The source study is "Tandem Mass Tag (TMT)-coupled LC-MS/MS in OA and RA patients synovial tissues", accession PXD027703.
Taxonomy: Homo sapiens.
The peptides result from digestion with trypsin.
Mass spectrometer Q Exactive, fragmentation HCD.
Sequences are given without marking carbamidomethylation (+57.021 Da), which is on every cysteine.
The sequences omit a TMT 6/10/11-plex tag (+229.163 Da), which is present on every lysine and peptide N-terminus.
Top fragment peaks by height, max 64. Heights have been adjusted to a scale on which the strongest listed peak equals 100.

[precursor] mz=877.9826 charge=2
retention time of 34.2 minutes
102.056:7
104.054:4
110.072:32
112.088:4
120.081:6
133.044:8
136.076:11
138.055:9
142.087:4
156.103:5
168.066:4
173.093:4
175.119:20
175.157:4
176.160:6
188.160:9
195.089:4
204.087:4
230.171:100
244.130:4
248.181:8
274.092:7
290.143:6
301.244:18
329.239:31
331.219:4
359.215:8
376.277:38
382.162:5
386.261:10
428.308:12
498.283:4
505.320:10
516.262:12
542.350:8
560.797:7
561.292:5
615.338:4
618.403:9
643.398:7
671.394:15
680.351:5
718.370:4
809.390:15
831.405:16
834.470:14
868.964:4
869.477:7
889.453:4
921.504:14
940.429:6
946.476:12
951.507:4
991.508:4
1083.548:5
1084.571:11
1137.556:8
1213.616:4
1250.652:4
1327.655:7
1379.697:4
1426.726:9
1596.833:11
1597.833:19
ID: VVNEYSSELEK, 99%
Chemical formula: C72[13C]8H129N15[15N]2O26 | Calculated mass: 1753.9504 Da | Precursor error: +0.2 ppm | Intensity explained: 48% | Cleavages seen: 7 of 10 | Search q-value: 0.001 | Protein: Fibrinogen beta chain (FGB, P02675) | Organism: Homo sapiens | Specificity: one end was not made by the enzyme | Residues whose order the peaks leave open: Y5-E8
Labelled peaks:
  376.277 y1
  505.320 y2
  618.403 y3
  1084.571 y7
  1213.616 y8
  1327.655 y9
  1426.726 y10
  329.239 b1
  428.308 b2
  542.350 b3
  671.394 b4
  1137.556 b8
  1250.652 b9
  1379.697 b10
  301.244 a1
  643.398 a4
  869.477 parent-NH3++
  102.056 immonium E
  136.076 immonium Y
  230.171 tag ion